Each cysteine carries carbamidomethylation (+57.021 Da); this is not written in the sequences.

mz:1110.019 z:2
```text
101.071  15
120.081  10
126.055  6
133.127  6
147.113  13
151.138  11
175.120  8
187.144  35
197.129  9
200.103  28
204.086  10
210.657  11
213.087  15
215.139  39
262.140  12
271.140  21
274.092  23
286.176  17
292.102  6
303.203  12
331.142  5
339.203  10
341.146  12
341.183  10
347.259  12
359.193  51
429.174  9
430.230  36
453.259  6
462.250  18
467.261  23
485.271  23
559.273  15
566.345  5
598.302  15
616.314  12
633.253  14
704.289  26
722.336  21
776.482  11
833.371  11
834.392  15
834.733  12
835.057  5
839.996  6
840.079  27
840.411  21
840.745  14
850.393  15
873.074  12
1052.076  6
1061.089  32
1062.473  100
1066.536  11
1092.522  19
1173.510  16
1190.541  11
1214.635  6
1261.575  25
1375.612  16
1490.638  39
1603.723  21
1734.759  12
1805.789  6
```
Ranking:
* TLAQAMLN(+0.98)NAQPDQYEAPDK - 95%
Modified residues: deamidation on N8
Chemical formula: C94H147N25O35S
Calculated monoisotopic mass: 2218.0212 Da
Intensity explained: 68%
Bond coverage: 17 of 19
From protein: Transportin-1 (TNPO1, Q92973)
Organism: Homo sapiens
Observed mass: 2218.023 Da
Order taken from the database: T1-L2, P12-D13
Explained peaks:
101.071  imm Q
147.113  y1
187.144  a2
197.129  b2-H2O
200.103  internal AQ
213.087  internal PD
215.139  b2
262.140  y2
271.140  internal AQA
286.176  b3
331.142  internal QAM
341.146  internal QPD
341.183  y3-H2O
359.193  y3
429.174  internal N(+0.98)NAQ
430.230  y4
467.261  b5-H2O
485.271  b5
559.273  y5
598.302  b6-H2O
616.314  b6
633.253  internal PDQYE
704.289  internal PDQYEA
722.336  y6
833.371  y7-NH3
850.393  y7
1062.473  y9
1173.510  y10-NH3
1190.541  y10
1261.575  y11
1375.612  y12
1490.638  y13
1603.723  y14
1734.759  y15
1805.789  y16

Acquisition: The sample is from Homo sapiens. The sample: material: T lymphocyte nuclei; extract: TiO2 phosphopeptide enrichment; silac mix: resting vs IL-2 stimulated 5 min. The peptides result from digestion with trypsin. Peptide fragmentation: HCD.